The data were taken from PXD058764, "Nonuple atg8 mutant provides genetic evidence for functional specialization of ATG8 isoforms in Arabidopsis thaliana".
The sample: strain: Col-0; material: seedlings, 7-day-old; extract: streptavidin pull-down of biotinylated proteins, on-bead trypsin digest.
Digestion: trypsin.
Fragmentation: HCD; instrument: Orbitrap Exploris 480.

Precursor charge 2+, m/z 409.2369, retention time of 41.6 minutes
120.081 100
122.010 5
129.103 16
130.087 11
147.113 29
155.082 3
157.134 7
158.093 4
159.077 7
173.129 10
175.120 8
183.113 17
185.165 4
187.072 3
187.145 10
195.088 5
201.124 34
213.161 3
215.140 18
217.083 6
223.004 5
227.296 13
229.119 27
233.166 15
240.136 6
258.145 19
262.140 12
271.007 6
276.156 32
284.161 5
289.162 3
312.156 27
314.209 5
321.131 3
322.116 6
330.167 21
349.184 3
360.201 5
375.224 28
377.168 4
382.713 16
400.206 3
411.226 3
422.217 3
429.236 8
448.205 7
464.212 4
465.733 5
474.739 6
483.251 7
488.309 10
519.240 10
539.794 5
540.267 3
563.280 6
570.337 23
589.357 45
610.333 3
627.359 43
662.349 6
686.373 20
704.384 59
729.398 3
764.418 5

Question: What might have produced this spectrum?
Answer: LDTLVEK
Confidence: 99%

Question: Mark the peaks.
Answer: 147.113 is y1; 276.156 is y2; 375.224 is y3; 488.309 is y4; 589.357 is y5; 704.384 is y6; 229.119 is b2; 330.167 is b3; 129.103 is y1-H2O; 130.087 is y1-NH3; 258.145 is y2-H2O; 686.373 is y6-H2O; 312.156 is b3-H2O; 201.124 is a2; 185.165 is int(LV-CO); 187.145 is int(TL-CO); 213.161 is int(LV); 215.140 is int(TL); 217.083 is int(DT); 314.209 is int(TLV); 429.236 is int(DTLV)

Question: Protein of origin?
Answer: Methylenetetrahydrofolate reductase (NADH) 1 (MTHFR1, Q9SE60), residues 479 to 485; it is shared, with other genes numbering 1.

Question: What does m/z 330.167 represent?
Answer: The ion at m/z 330.167 is b3, corresponding to the first 3 residues (LDT), charge 1+.